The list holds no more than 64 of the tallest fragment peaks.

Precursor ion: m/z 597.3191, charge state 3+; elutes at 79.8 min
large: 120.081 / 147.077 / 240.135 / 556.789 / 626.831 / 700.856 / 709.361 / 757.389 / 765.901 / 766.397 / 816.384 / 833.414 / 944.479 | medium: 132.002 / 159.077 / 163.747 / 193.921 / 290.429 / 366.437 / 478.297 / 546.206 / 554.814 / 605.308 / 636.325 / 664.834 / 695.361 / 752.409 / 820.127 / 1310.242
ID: DLRSTENKPAASFLLAG (prob. 0.90)
Mods: none
Molecular formula: C78H128N22O26
Calculated mass: 1788.9370 Da
Precursor error: -0.9 ppm
Explained intensity: 51%
Bonds covered: 6 of 16
Protein's organism: Trichoplusia ni
Precursor neutral mass: 1788.935 Da
Stretches of unproven order: D1-N7, P9-A10, A11-F13, A16-G17
Assigned peaks: {"imm. F": 120.08, "y2+": 147.08, "int AS": 159.08, "int PAA": 240.14, "b10++": 556.79, "b13++": 709.36, "b14-NH3++": 757.39, "b14++": 765.90, "b14++ 13C": 766.40, "b7+": 816.38, "b8+": 944.48}

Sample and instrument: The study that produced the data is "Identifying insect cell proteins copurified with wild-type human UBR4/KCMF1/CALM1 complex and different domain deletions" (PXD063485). The sample originates from Trichoplusia ni. The sample was digested using Asp-N. Fragmentation was carried out by HCD, with Orbitrap Exploris 480 as the instrument.